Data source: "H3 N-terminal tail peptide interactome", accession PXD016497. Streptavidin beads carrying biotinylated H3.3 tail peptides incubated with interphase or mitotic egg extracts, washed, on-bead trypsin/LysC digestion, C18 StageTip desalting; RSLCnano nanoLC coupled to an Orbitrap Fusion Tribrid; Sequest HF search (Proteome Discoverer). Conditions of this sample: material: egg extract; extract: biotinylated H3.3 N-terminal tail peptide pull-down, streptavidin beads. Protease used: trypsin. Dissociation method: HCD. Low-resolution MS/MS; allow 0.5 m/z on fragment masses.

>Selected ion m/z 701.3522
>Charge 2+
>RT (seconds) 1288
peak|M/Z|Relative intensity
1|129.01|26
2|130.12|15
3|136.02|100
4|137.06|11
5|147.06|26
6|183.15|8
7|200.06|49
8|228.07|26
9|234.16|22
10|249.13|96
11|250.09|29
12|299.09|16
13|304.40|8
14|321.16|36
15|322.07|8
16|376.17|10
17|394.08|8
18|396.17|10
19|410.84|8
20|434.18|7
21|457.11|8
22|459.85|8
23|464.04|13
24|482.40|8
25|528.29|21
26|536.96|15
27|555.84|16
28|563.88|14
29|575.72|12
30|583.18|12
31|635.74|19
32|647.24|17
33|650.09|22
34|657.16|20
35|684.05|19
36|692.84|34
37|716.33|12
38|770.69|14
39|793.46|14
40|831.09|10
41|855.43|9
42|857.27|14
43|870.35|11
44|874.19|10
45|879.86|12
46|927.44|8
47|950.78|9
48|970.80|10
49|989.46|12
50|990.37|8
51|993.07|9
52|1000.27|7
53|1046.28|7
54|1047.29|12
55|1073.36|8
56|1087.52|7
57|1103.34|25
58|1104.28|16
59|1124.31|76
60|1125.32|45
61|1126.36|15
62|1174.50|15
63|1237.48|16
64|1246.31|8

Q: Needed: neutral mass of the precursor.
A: 1400.690 Da, i.e. (m/z − 1.00728) × 2.

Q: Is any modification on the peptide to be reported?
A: Nope.

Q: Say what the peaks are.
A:
147.06 → y1+
376.17 → y3+
647.24 → y6+
989.46 → y9+
1103.34 → y10+
1174.50 → y11+
228.07 → b2+
299.09 → b3+
528.29 → b5+
129.01 → y1-H2O+
396.17 → b4-NH3+
1237.48 → b12-H2O+
200.06 → a2+
990.37 → y9+ M+1
1104.28 → y10+ M+1

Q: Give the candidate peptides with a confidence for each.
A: NLANDQVEAATQK (very high, 99%)

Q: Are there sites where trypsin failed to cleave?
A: Missed sites: 0.